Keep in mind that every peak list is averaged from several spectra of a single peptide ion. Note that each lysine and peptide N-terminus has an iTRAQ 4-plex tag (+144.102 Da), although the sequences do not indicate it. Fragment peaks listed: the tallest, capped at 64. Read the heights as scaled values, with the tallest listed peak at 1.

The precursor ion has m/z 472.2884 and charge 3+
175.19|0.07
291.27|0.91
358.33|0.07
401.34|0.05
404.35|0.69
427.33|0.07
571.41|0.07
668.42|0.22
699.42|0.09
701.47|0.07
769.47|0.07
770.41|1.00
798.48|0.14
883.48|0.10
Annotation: {"y1": 291.27, "y2": 404.35, "b7": 770.41, "b8": 883.48}
Putative peptide: VTAPAGELQLK
Posterior probability: 90%
Other contenders: none close
Mods: only the fixed ones
Calculated monoisotopic mass: 1413.8435 Da
Intensity explained: 75%
Bonds covered: 4 of 10
From protein: Ferredoxin-dependent glutamate synthase 1, chloroplastic/mitochondrial (GLU1, Q9ZNZ7)
Protein positions: 1552-1562

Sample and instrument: The biological material was derived from Arabidopsis thaliana. The fragmentation method was CID. Fragments were measured at unit resolution, so match them within 0.5 m/z.